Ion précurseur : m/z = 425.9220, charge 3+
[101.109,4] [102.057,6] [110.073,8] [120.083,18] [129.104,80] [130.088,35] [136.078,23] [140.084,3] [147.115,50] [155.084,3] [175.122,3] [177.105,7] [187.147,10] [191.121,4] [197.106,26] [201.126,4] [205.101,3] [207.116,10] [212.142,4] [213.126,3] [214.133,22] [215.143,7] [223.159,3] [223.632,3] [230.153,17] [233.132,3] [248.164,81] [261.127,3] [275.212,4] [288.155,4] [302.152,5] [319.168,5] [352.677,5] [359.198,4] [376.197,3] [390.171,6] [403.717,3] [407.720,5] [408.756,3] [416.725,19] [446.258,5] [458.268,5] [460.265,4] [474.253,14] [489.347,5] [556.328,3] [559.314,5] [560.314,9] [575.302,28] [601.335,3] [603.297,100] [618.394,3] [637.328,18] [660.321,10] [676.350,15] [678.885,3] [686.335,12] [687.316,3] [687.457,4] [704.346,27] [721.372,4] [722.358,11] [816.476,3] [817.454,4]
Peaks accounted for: 101.11 is a1; 102.06 is imm(E); 129.10 is y1-H2O; 130.09 is y1-NH3; 147.12 is y1; 275.21 is y2; 408.76 is y7^2+; 460.27 is b4; 489.35 is y4; 618.39 is y5
Best candidate: KMLSPTETLKK
Probability correct: 0.90
Chemical formula: C56H102N14O17S
Calculated monoisotopic mass: 1274.7268 Da
Precursor mass error: +13.6 ppm
Intensity explained: 24%
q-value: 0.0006
Precursor neutral mass: 1274.744 Da
Residues the ladder does not order: K1-S4, P5-T6, T8-L9

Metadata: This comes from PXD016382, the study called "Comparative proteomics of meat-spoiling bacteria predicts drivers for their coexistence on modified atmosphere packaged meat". Conditions of this sample: material: bacterial cells; medium: meat simulation medium; time: exponential growth phase. The enzyme used for digestion was trypsin. The spectra come from Q Exactive HF-X, and fragmentation was by HCD.